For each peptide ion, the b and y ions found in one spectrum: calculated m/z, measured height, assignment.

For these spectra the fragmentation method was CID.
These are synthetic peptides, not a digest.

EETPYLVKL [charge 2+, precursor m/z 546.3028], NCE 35
259.092:7 "b2"
260.197:71 "y2"
318.210:4 "y5++"
359.265:78 "y3"
360.140:14 "b3"
366.736:45 "y6++"
417.260:25 "y7++"
472.349:98 "y4"
480.755:1000 "b8++"
481.781:117 "y8++"
620.256:3 "b5"
635.413:9 "y5"
732.465:58 "y6"
733.340:21 "b6"
832.409:27 "b7"
833.513:19 "y7"
960.504:20 "b8"
962.556:2 "y8"

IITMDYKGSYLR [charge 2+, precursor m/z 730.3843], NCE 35
227.175:38 "b2"
288.203:9 "y2"
328.223:61 "b3"
362.211:5 "y6++"
433.228:6 "b7++"
443.743:61 "y7++"
451.266:25 "y3"
459.264:7 "b4"
501.256:71 "y8++"
505.255:8 "b9++"
538.298:66 "y4"
566.776:85 "y9++"
574.291:60 "b5"
586.786:8 "b10++"
595.320:436 "y5"
617.300:1000 "y10++"
643.328:13 "b11++"
673.842:240 "y11++"
723.415:153 "y6"
737.354:22 "b6"
865.449:13 "b7"
886.478:273 "y7"
922.470:16 "b8"
1001.505:228 "y8"
1009.502:19 "b9"
1132.546:91 "y9"
1172.566:14 "b10"
1233.593:304 "y10"
1285.650:40 "b11"
1346.677:6 "y11"

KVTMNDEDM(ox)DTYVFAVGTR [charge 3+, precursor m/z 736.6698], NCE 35
228.171:26 "b2"
252.150:20 "y5++"
276.167:131 "y2"
329.218:91 "b3"
333.188:273 "y3"
345.168:51 "b6++"
375.219:80 "y7++"
432.257:265 "y4"
460.259:70 "b4"
467.203:73 "b8++"
503.294:234 "y5"
507.274:71 "y9++"
540.720:211 "b9++"
574.302:140 "b5"
598.234:194 "b10++"
638.306:257 "y11++"
648.758:556 "b11++"
650.362:915 "y6"
689.329:277 "b6"
695.819:429 "y12++"
730.289:112 "b12++"
749.430:312 "y7"
760.340:169 "y13++"
779.824:549 "b13++"
818.371:215 "b7"
853.358:363 "b14++"
888.876:479 "b15++"
912.494:301 "y8"
933.398:226 "b8"
938.411:1000 "b16++"
940.396:250 "y16++"
966.921:434 "b17++"
1013.541:136 "y9"
1017.445:237 "b18++"
1040.453:468 "y18++"
1080.434:72 "b9"
1128.568:62 "y10"
1195.461:30 "b10"
1275.604:19 "y11"
1296.508:51 "b11"
1390.631:2 "y12"
1459.572:23 "b12"
1558.640:5 "b13"
1748.743:8 "y15"

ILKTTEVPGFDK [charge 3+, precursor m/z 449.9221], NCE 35
147.113:14 "y1"
227.175:63 "b2"
233.618:8 "y4++"
262.140:7 "y2"
279.186:3 "b5++"
282.145:1000 "y5++"
331.679:62 "y6++"
343.708:46 "b6++"
355.270:16 "b3"
393.242:549 "b7++"
396.200:1 "y7++"
409.208:16 "y3"
441.768:40 "b8++"
456.318:3 "b4"
466.230:82 "y4"
470.279:6 "b9++"
497.248:1 "y9++"
543.813:38 "b10++"
557.366:42 "b5"
561.295:243 "y10++"
563.282:966 "y5"
601.327:8 "b11++"
617.838:109 "y11++"
662.351:31 "y6"
686.408:245 "b6"
785.477:369 "b7"
791.393:2 "y7"
993.489:3 "y9"

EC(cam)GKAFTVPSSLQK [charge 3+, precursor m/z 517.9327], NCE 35
147.113:2 "y1"
275.171:2 "y2"
290.081:4 "b2"
330.190:745 "y6++"
347.102:1 "b3"
347.155:1 "b6++"
379.724:89 "y7++"
397.679:9 "b7++"
430.248:19 "y8++"
447.213:195 "b8++"
475.197:16 "b4"
475.287:16 "y4"
495.739:13 "b9++"
503.782:8 "y9++"
539.255:2 "b10++"
539.301:2 "y10++"
562.320:40 "y5"
631.859:46 "y12++"
639.313:4 "b12++"
659.372:1000 "y6"
693.302:6 "b6"
703.343:9 "b13++"
711.874:9 "y13++"
758.441:139 "y7"
794.350:19 "b7"
859.488:6 "y8"
893.419:89 "b8"

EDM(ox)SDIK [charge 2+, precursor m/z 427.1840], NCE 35
147.113:231 "y1"
245.077:82 "b2"
260.197:1000 "y2"
375.224:182 "y3"
392.112:259 "b3"
462.256:327 "y4"
479.144:36 "b4"
594.171:976 "b5"
609.291:165 "y5"
707.255:69 "b6"
724.318:27 "y6"

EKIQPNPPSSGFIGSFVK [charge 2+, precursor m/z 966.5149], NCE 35
371.229:76 "b3"
393.250:31 "y3"
471.258:10 "y9++"
480.282:23 "y4"
496.264:12 "b9++"
499.287:99 "b4"
537.303:81 "y5"
563.301:33 "y11++"
568.291:8 "b11++"
596.340:5 "b5"
611.827:135 "y12++"
641.825:13 "b12++"
650.387:39 "y6"
698.367:22 "b13++"
710.383:136 "b6"
717.375:109 "y14++"
726.878:20 "b14++"
770.394:3 "b15++"
781.404:61 "y15++"
797.456:33 "y7"
807.436:16 "b7"
843.928:84 "b16++"
854.477:60 "y8"
893.462:171 "b17++"
904.489:34 "b8"
941.509:68 "y9"
991.521:8 "b9"
1028.541:28 "y10"
1078.553:16 "b10"
1125.594:80 "y11"
1135.574:3 "b11"
1222.647:729 "y12"
1282.643:34 "b12"
1336.690:90 "y13"
1395.727:54 "b13"
1433.742:1000 "y14"
1452.748:16 "b14"
1539.780:25 "b15"
1561.801:37 "y15"
1674.885:19 "y16"
1686.849:30 "b16"
1785.917:16 "b17"

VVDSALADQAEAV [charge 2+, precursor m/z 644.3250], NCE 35
189.123:30 "y2"
199.144:2 "b2"
314.171:20 "b3"
318.166:14 "y3"
389.203:33 "y4"
401.203:13 "b4"
472.240:65 "b5"
517.262:68 "y5"
585.324:1000 "b6"
632.289:333 "y6"
656.361:311 "b7"
703.326:292 "y7"
771.388:80 "b8"
816.410:84 "y8"
887.447:27 "y9"
899.447:89 "b9"
970.484:57 "b10"
974.479:31 "y10"
1089.506:5 "y11"
1099.527:293 "b11"
1170.564:147 "b12"
1188.574:2 "y12"

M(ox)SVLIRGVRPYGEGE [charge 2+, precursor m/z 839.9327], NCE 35
235.075:2 "b2"
334.124:74 "y3"
334.143:74 "b3"
387.221:1 "b7++"
391.146:51 "y4"
404.185:2 "y7++"
436.755:3 "b8++"
447.227:103 "b4"
482.230:7 "y9++"
514.805:67 "b9++"
554.209:33 "y5"
560.281:58 "y10++"
560.311:58 "b5"
563.332:20 "b10++"
616.823:47 "y11++"
644.863:41 "b11++"
651.262:710 "y6"
673.365:163 "y12++"
673.374:163 "b12++"
716.412:159 "b6"
722.899:87 "y13++"
737.895:1000 "b13++"
766.406:439 "b14++"
766.415:439 "y14++"
773.434:56 "b7"
872.502:76 "b8"
906.432:79 "y8"
963.453:550 "y9"
1028.603:235 "b9"
1119.554:15 "y10"
1125.656:9 "b10"
1232.638:14 "y11"
1288.719:6 "b11"
1345.722:18 "y12"
1345.741:18 "b12"
1474.783:1 "b13"

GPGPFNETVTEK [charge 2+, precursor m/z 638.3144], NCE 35
212.103:41 "b3"
276.155:78 "y2"
309.156:21 "b4"
353.685:3 "y6++"
377.203:511 "y3"
456.224:132 "b5"
476.271:156 "y4"
484.240:35 "y8++"
532.767:1000 "y9++"
561.277:909 "y10++"
570.267:43 "b6"
577.319:375 "y5"
609.804:457 "y11++"
699.310:48 "b7"
706.362:347 "y6"
800.357:32 "b8"
820.405:486 "y7"
899.426:151 "b9"
967.473:233 "y8"
1000.473:58 "b10"
1064.526:351 "y9"
1121.547:561 "y10"
1129.516:108 "b11"